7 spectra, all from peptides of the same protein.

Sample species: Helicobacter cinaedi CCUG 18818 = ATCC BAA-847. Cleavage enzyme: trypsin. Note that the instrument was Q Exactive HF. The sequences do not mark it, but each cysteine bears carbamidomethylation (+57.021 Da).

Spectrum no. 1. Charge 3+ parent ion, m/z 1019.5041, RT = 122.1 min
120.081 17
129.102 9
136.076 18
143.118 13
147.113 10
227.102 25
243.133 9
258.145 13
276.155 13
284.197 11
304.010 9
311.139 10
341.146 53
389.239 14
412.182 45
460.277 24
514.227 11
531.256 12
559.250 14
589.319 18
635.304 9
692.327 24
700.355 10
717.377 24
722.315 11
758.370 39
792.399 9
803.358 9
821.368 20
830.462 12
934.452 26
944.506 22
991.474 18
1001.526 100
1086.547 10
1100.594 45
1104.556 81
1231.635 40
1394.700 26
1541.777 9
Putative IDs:
  GILEGKYDDIPENAFYMVGNIQEALEK (confidence 99%)
Ions assigned:
ion	m/z
y9	1001.53
b10	1104.56
PEN internal	341.15
PENA internal	412.18
y10	1100.59
y11	1231.64
b14²⁺	758.37
y12	1394.70
PE internal	227.10
y6	717.38
y4	460.28
y8	944.51
b9	991.47
y5	589.32
immonium Y	136.08
immonium F	120.08
PENAF internal	559.25
y3	389.24
y2	276.16
y2-H2O	258.15
a2	143.12
y7	830.46
PENAFY internal	722.32
b3	284.20
y6-NH3	700.36
FY internal	311.14
y1	147.11
b10-H2O	1086.55
y1-H2O	129.10
LE internal	243.13
y13	1541.78

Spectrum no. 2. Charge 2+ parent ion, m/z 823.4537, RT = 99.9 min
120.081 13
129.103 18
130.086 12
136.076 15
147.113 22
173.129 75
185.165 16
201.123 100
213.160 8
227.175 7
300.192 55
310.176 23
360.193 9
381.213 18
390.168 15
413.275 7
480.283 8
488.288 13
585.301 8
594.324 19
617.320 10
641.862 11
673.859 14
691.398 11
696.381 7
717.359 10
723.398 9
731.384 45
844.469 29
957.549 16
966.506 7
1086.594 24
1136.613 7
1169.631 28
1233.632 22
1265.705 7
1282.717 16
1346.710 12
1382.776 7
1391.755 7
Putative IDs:
  TVVIM[Oxidation]ELIHNVAYK (confidence 99%)
Ions assigned:
ion	m/z
b2	201.12
a2	173.13
b3	300.19
y6	731.38
y7	844.47
y10-CH4SO	1169.63
y9	1086.59
y2	310.18
y1	147.11
y10	1233.63
y5	594.32
y1-H2O	129.10
y3	381.21
y8	957.55
VI-CO internal	185.17
y11-CH4SO	1282.72
immonium Y	136.08
IM[Oxidation]E internal	390.17
y11²⁺	673.86
y11	1346.71
y1-NH3	130.09
y11-CH4SO²⁺	641.86
y12-CH4SO²⁺	691.40
y10²⁺	617.32
VIM[Oxidation] internal	360.19
y12²⁺	723.40
y4	480.28
VI internal	213.16
b11	1265.71
b4	413.28
LI internal	227.18

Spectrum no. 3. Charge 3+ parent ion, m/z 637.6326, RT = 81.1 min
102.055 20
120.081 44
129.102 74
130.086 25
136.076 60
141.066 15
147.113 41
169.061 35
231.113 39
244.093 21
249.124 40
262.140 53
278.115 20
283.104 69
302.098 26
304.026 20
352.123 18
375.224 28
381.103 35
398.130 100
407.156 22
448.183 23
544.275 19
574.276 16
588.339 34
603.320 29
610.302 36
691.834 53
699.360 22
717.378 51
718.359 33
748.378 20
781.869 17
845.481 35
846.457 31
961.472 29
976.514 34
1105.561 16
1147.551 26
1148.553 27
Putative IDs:
  EGNDLYNEMKEGGVLDK (confidence 99%)
Ions assigned:
ion	m/z
b4-H2O	398.13
y1-H2O	129.10
b3-H2O	283.10
immonium Y	136.08
y2	262.14
y12²⁺	691.83
y7	717.38
y1	147.11
y11²⁺	610.30
b2-H2O	169.06
y8	845.48
y9	976.51
y6	588.34
y3	375.22
y1-NH3	130.09
YNE internal	407.16
NE internal	244.09
a1	102.06
YN internal	278.12
y13²⁺	748.38
y10-H2O²⁺	544.28
y10	1105.56

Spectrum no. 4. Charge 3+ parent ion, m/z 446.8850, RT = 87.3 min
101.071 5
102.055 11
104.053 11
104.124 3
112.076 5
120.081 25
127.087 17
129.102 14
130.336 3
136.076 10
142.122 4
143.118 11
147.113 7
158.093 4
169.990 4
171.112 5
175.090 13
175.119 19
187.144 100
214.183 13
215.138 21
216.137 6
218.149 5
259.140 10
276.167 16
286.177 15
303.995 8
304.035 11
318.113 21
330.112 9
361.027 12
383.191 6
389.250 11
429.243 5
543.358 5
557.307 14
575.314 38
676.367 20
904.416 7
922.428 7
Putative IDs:
  TIAMDMTEGLTR (confidence 99%)
Ions assigned:
ion	m/z
a2	187.14
y5	575.31
AMD internal	318.11
b2	215.14
y6	676.37
y1	175.12
y2	276.17
b3	286.18
y5-H2O	557.31
immonium E	102.06
GL-CO internal	143.12
y3	389.25
immonium M	104.05
y2-NH3	259.14
y8	922.43
y8-H2O	904.42
GL internal	171.11
y4-NH3	429.24
y1-NH3	158.09

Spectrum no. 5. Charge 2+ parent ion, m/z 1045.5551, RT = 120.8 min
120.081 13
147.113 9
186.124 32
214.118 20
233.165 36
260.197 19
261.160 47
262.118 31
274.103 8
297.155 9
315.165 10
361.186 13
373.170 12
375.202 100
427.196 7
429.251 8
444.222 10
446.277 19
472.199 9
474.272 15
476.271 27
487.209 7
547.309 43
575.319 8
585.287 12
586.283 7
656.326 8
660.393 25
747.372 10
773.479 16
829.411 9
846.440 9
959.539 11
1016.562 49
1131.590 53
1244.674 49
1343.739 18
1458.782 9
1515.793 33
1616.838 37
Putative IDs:
  IFNVTGDVIDGGELLATDLK (confidence 99%)
Ions assigned:
ion	m/z
b3	375.20
y12	1244.67
y10	1016.56
b2	261.16
y5	547.31
y16	1616.84
a2	233.17
y15	1515.79
NV-CO internal	186.12
FN internal	262.12
y4	476.27
y6	660.39
NV internal	214.12
y2	260.20
a4	446.28
y13	1343.74
y7	773.48
b4	474.27
immonium F	120.08
FNV internal	361.19
VTGD internal	373.17
y9	959.54
b7	747.37
NVT internal	315.17
b8-NH3	829.41
NVT-H2O internal	297.16
b8	846.44
y14	1458.78
y1	147.11
TGD internal	274.10
b5	575.32

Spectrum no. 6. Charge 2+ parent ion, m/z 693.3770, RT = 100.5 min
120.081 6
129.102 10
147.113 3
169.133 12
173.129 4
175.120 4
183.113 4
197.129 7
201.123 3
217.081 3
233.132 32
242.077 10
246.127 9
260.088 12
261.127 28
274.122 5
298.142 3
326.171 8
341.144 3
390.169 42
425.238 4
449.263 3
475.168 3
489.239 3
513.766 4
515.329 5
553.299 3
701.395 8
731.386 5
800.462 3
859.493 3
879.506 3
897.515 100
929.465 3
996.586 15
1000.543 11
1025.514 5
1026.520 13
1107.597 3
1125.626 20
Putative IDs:
  M[Oxidation]IEVPVGEAVLGR (confidence 99%)
Ions assigned:
ion	m/z
y9	897.52
b3	390.17
a2	233.13
b2	261.13
y11	1125.63
y10	996.59
b3-CH4SO	326.17
y7	701.40
b2-CH4SO	197.13
y5	515.33
b4-CH4SO	425.24
y1	175.12
y8	800.46
PVGEAV internal	553.30
b4	489.24
y9²⁺	449.26
y9-H2O	879.51

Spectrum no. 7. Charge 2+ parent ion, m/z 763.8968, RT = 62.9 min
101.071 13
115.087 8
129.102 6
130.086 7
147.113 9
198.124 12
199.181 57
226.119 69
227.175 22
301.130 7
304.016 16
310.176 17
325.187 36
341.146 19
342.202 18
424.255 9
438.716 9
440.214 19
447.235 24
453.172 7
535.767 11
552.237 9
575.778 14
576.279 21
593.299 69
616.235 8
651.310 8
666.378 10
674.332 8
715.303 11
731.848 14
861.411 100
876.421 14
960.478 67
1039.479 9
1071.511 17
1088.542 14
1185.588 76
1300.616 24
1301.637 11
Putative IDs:
  ILDPQVVGEEHYK (confidence 99%)
Ions assigned:
ion	m/z
y7	861.41
y10	1185.59
y10²⁺	593.30
PQ internal	226.12
y8	960.48
a2	199.18
PQV internal	325.19
y3	447.24
y11	1300.62
b2	227.18
y4	576.28
DPQ internal	341.15
DPQV internal	440.21
b3	342.20
y2	310.18
y9-NH3	1071.51
y9	1088.54
immonium Q	101.07
PQ-CO internal	198.12
y9-H2O²⁺	535.77
b6	666.38
y1	147.11
PQVV internal	424.26
HY internal	301.13
GEEH internal	453.17
y1-NH3	130.09
y1-H2O	129.10

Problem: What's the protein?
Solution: ATP synthase subunit beta (atpD, A0AAI8QH18).

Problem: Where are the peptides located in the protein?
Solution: TIAMDMTEGLTR (56-67), MIEVPVGEAVLGR (77-89), IFNVTGDVIDGGELLATDLK (90-109), TVVIMELIHNVAYK (159-172), EGNDLYNEMKEGGVLDK (188-204), ILDPQVVGEEHYK (347-359), GILEGKYDDIPENAFYMVGNIQEALEK (433-459).

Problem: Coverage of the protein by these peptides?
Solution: They cover 25% of the protein, 116 of its 466 residues.